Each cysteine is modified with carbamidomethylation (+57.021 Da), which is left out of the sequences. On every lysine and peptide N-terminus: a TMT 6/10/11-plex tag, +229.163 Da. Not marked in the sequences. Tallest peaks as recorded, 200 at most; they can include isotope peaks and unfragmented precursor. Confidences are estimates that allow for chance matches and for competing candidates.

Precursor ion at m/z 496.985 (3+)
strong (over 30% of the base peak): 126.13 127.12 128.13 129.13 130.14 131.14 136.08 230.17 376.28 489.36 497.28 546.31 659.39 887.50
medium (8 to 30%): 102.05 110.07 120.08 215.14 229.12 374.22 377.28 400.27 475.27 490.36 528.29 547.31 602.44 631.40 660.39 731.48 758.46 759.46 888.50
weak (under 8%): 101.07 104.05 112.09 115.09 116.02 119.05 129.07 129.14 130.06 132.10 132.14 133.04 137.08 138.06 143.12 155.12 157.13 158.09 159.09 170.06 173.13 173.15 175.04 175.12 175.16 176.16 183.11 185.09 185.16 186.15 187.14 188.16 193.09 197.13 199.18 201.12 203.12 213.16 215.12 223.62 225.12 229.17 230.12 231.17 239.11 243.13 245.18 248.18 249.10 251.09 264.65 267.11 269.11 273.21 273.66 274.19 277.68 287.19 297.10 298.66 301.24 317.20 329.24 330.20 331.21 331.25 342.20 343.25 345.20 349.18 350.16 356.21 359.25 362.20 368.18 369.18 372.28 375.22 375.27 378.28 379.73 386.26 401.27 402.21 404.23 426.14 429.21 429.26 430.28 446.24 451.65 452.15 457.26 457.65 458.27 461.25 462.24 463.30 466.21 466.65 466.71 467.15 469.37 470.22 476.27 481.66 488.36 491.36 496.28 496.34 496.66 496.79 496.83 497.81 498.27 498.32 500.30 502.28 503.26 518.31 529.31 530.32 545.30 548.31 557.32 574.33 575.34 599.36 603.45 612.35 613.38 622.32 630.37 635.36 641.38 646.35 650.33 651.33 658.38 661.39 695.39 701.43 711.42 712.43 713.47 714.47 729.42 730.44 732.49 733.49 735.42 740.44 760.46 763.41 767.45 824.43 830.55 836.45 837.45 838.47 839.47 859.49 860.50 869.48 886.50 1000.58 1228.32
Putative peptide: ISQTVEILK
Confidence: very high, 99%
Modifications: only the fixed ones | Molecular formula: C62[13C]8H123N13[15N]2O19 | Calculated mass: 1487.9329 Da | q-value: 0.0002 | Protein: Septin 5 (SEPTIN5, A0A8C0P0K9) | Position in protein: 226-234
What each peak is: [(376.28, "y1 +K"), (489.36, "y2 +L"), (245.18, "y2 2+"), (602.44, "y3 +I"), (731.48, "y4 +E"), (830.55, "y5 +V"), (343.25, "b1 +I"), (430.28, "b2 +S"), (659.39, "b4 +QT"), (758.46, "b5 +V"), (887.50, "b6 +E"), (1000.58, "b7 +I"), (359.25, "y1-NH3"), (713.47, "y4-H2O"), (641.38, "b4-H2O"), (631.40, "a4"), (173.13, "int TV-CO"), (183.11, "int TV-H2O"), (201.12, "int TV"), (215.14, "int EI-CO"), (225.12, "int EI-H2O"), (229.12, "int VE"), (243.13, "int EI"), (342.20, "int VEI"), (101.07, "imm Q"), (102.05, "imm E"), (230.17, "tag ion"), (126.13, "tag reporter"), (127.12, "tag reporter"), (128.13, "tag reporter"), (129.13, "tag reporter"), (129.14, "tag reporter"), (130.14, "tag reporter"), (131.14, "tag reporter"), (132.14, "tag reporter isotope"), (230.12, "int VE isotope"), (231.17, "tag ion isotope"), (377.28, "y1 isotope"), (378.28, "y1 2nd isotope"), (490.36, "y2 isotope"), (603.45, "y3 isotope"), (660.39, "b4 isotope"), (714.47, "y4-H2O isotope"), (732.49, "y4 isotope"), (733.49, "y4 2nd isotope"), (759.46, "b5 isotope"), (888.50, "b6 isotope")]

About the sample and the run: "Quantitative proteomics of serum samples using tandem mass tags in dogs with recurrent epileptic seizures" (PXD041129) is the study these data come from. The biological source of the sample is Canis lupus. The sample: material: serum. The protein sample was treated with trypsin for digestion. Recorded on Q Exactive.